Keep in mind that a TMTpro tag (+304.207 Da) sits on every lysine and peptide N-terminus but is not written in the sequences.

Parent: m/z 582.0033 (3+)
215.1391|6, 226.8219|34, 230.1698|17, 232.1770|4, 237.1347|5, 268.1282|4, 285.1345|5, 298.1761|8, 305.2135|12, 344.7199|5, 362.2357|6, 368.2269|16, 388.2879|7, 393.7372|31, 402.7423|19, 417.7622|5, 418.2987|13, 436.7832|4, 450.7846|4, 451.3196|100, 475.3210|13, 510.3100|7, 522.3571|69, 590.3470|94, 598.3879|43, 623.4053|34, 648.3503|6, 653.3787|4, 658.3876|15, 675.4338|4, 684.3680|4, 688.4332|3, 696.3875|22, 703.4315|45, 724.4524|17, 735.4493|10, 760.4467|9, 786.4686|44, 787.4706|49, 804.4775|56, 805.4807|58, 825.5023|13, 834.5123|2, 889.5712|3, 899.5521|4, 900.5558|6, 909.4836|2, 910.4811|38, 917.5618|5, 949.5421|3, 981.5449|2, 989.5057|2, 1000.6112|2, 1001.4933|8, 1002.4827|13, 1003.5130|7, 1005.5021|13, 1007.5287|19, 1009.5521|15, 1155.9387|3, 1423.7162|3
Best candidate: LYDVDVHFK (firm, 99%)
Formula: C70[13C]14H128N14[15N]4O21; Error: +1.6 ppm; Share of listed intensity explained: 26%; Bond coverage: 7 of 8; Source protein: TsaA-like domain-containing protein (Bd0451, Q6MQL4); Protein positions: 210-218; Residues the ladder does not order: Y2-D3
Peak identities: y1 451.3196; y2 598.3879; y3 735.4493; y3^2+ 368.2269; y4 834.5123; y4^2+ 417.7622; y5 949.5421; b1 418.2987; b3 696.3875; b5 910.4811; b6 1009.5521; whole tag 305.2135
Looks chimeric with: GLDITITTTAK, charge 3, m/z 581.36; its peaks: b2 475.3210; y2 522.3571; b3 590.3470; y3 623.4053; b4 703.4315; y4 724.4524; b5 804.4775; y5 825.5023; b6 917.5618

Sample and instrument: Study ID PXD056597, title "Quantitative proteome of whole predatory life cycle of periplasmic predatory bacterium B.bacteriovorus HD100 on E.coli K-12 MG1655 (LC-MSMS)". The biological material was derived from Bdellovibrio bacteriovorus HD100. Recorded for this sample: strain: HD100 and K-12 MG1655; material: cell pellet; genotype: wild type; medium: Ca/HEPES buffer. Cleavage enzyme: trypsin. For these measurements the instrument was Orbitrap Fusion Lumos.